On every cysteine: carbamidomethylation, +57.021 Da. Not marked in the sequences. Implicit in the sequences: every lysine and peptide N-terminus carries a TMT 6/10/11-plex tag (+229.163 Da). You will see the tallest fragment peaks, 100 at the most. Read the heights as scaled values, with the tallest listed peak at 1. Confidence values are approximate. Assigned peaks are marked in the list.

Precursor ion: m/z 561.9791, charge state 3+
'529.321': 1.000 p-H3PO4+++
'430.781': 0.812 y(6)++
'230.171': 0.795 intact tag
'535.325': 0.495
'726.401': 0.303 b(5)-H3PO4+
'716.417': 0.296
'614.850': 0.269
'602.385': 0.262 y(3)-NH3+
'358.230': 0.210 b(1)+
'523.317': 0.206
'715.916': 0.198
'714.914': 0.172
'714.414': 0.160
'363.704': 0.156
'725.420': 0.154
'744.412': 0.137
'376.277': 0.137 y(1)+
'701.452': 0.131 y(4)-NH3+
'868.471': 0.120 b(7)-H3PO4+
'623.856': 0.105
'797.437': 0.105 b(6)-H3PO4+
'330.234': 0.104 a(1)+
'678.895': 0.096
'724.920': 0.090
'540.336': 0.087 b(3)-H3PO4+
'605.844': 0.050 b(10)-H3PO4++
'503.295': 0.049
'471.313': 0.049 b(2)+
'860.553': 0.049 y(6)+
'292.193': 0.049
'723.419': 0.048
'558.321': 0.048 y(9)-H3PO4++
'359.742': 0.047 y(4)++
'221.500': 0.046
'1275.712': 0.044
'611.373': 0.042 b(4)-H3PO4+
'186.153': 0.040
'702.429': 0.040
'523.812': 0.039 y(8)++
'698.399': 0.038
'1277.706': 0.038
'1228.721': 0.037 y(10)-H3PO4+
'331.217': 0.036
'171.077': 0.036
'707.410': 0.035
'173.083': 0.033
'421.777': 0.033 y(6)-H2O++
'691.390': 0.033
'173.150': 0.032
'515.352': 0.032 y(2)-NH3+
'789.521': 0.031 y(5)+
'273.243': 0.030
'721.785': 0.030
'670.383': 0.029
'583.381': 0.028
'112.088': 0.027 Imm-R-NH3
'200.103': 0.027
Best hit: QLS[+79.9663]ADAAVSRK (confident)
PTMs: phosphorylation on S3
Chemical formula: C63[13C]8H125N18[15N]2O24P
Precursor error: +1.9 ppm
Share of listed intensity explained: 58%
Bond coverage: 7 of 10
Protein's organism: Mus musculus
Measured neutral mass: 1682.915 Da
Order taken from the database: A4-D5, V8-R10

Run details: Sample source (organism): Mus musculus. Proteins were proteolysed with trypsin. Dissociation method: HCD.